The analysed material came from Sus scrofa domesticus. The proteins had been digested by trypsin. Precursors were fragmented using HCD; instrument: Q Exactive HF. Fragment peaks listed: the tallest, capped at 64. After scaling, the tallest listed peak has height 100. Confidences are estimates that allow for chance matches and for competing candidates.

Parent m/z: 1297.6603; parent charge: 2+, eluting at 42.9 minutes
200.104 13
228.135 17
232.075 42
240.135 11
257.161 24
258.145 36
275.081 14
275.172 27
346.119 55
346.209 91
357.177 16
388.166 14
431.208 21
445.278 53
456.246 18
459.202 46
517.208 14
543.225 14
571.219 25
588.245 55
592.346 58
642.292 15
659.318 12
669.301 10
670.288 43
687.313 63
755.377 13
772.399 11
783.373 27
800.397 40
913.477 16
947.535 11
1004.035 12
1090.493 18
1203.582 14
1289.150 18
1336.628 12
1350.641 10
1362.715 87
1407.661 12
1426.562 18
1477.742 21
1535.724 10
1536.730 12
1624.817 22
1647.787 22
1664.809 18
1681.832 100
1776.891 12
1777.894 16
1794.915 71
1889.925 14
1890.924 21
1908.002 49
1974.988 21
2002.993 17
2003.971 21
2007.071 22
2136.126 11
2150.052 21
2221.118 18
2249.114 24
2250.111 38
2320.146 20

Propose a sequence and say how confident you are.
AC[+57.0215]NLEVILGFDGSRDQNIFVAQK
Match confidence: secure

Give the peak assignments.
{"y15": 1681.832, "y3": 346.209, "y12": 1362.715, "y16": 1794.915, "b6": 687.313, "y5": 592.346, "b5": 588.245, "b3": 346.119, "y4": 445.278, "y17": 1908.002, "b4": 459.202, "b6-NH3": 670.288, "b2": 232.075, "b7": 800.397, "b20 M+1": 2250.111, "y2-NH3": 258.145, "y2": 275.172, "b7-NH3": 783.373, "b5-NH3": 571.219, "y2-H2O": 257.161, "b20": 2249.114, "b15": 1647.787, "y14": 1624.817, "y18": 2007.071, "y13": 1477.742, "a4": 431.208, "b19": 2150.052, "b21": 2320.146, "prec-NH3++": 1289.150, "a20": 2221.118, "y15-NH3": 1664.809, "internal NLEV": 456.246, "internal NL": 228.135, "internal NLE": 357.177, "b8": 913.477, "y16-NH3": 1777.894, "internal C[+57.0215]NL": 388.166, "internal C[+57.0215]NLE": 517.208, "internal C[+57.0215]N": 275.081, "internal AQ": 200.104, "a6": 659.318, "y18++": 1004.035, "y16-H2O": 1776.891, "y8": 947.535, "y19": 2136.126, "a7": 772.399, "b6-H2O": 669.301}

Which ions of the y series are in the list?
y2, y3, y4, y5, y8, y12, y13, y14, y15, y16, y17, y18 and y19.

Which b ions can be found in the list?
b2, b3, b4, b5, b6, b7, b8, b15, b19, b20 and b21.